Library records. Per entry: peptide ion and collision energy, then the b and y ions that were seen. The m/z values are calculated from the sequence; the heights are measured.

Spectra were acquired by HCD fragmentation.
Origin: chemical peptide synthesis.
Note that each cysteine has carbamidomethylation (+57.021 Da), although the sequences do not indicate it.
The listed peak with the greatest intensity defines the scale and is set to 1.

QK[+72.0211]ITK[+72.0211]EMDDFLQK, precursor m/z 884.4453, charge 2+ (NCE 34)
329.182:1.000 "b2"
1025.461:0.599 "y8"
1326.625:0.544 "y10"
147.113:0.469 "y1"
535.324:0.460 "y4"
275.171:0.409 "y2"
388.255:0.372 "y3"
442.266:0.335 "b3"
896.418:0.329 "y7"
1439.709:0.275 "y11"
1225.577:0.272 "y9"
650.351:0.271 "y5"
765.378:0.213 "y6"
543.314:0.063 "b4"

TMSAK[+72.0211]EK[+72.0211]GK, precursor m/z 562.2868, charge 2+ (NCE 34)
891.478:1.000 "y7"
233.095:0.267 "b2"
733.409:0.257 "y5"
404.250:0.213 "y3"
533.293:0.189 "y4"
804.446:0.178 "y6"
204.134:0.077 "y2"
147.113:0.061 "y1"
320.127:0.048 "b3"
367.208:0.044 "y5²⁺"
1022.519:0.035 "y8"
402.727:0.023 "y6²⁺"
446.243:0.021 "y7²⁺"
511.763:0.015 "y8²⁺"
489.234:0.005 "b8²⁺"

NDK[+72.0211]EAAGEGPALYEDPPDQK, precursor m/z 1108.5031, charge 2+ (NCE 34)
584.304:1.000 "y5"
430.193:0.199 "b3"
487.251:0.112 "y4"
559.236:0.070 "b4"
1329.632:0.053 "y12"
275.171:0.050 "y2"
390.198:0.049 "y3"
147.113:0.032 "y1"
230.077:0.027 "b2"

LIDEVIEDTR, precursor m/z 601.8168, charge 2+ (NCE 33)
976.458:1.000 "y8"
227.175:0.342 "b2"
276.167:0.340 "y2"
633.320:0.221 "y5"
861.431:0.163 "y7"
732.389:0.146 "y6"
175.119:0.132 "y1"
1089.542:0.116 "y9"
342.202:0.077 "b3"
520.236:0.075 "y4"
391.194:0.045 "y3"
471.245:0.036 "b4"
570.313:0.011 "b5"
927.467:0.008 "b8"

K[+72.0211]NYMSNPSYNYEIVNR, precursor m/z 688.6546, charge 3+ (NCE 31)
907.463:1.000 "y7"
630.357:0.809 "y5"
793.420:0.730 "y6"
501.314:0.726 "y4"
175.119:0.645 "y1"
478.230:0.611 "b3"
315.166:0.594 "b2"
1070.526:0.459 "y8"
810.345:0.456 "b6"
388.230:0.422 "y3"
289.162:0.350 "y2"
609.270:0.241 "b4"
696.302:0.231 "b5"
728.347:0.212 "y12²⁺"
1157.559:0.167 "y9"
627.809:0.120 "y10²⁺"
397.214:0.096 "y6²⁺"
994.430:0.065 "b8"
405.676:0.040 "b6²⁺"
454.203:0.034 "b7²⁺"
305.139:0.034 "b4²⁺"
497.719:0.029 "b8²⁺"
1157.493:0.028 "b9"
875.399:0.022 "y14²⁺"
907.398:0.020 "b7"
1254.611:0.006 "y10"

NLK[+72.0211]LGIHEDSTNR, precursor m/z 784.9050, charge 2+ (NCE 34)
1028.476:1.000 "y9"
1141.560:0.855 "y10"
428.250:0.679 "b3"
858.370:0.598 "y7"
175.119:0.497 "y1"
477.242:0.407 "y4"
1341.676:0.378 "y11"
671.341:0.331 "y11²⁺"
228.134:0.331 "b2"
971.454:0.188 "y8"
592.269:0.146 "y5"
598.356:0.081 "b5"
571.283:0.079 "y10²⁺"
429.689:0.075 "y7²⁺"
727.884:0.066 "y12²⁺"

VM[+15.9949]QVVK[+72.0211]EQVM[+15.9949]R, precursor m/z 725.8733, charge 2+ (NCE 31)
375.170:1.000 "b3"
247.111:0.949 "b2"
977.508:0.787 "y7"
878.440:0.739 "y6"
474.238:0.702 "b4"
175.119:0.602 "y1"
678.324:0.385 "y5"
573.307:0.328 "b5"
421.223:0.287 "y3"
1076.577:0.261 "y8"
1204.635:0.253 "y9"
676.339:0.219 "y10²⁺"
322.154:0.207 "y2"
549.281:0.199 "y4"
773.423:0.108 "b6"
1129.592:0.031 "b9"
439.724:0.027 "y6²⁺"
565.300:0.025 "b9²⁺"
1030.524:0.014 "b8"

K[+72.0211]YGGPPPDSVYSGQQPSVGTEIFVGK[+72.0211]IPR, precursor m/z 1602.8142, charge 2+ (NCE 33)
1571.879:1.000 "y14"
1288.726:0.474 "y11"
272.172:0.419 "y2"
741.462:0.375 "y6"
642.393:0.365 "y5"
1364.203:0.303 "y25²⁺"
1315.677:0.298 "y24²⁺"
888.530:0.258 "y7"
175.119:0.233 "y1"
575.282:0.209 "b5"

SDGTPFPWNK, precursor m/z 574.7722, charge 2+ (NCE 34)
544.288:1.000 "y4"
788.409:0.703 "y6"
203.066:0.375 "b2"
260.088:0.259 "b3"
261.156:0.212 "y2"
147.113:0.142 "y1"
691.356:0.118 "y5"
361.135:0.099 "b4"
946.478:0.083 "y8"
447.235:0.083 "y3"
394.708:0.075 "y6²⁺"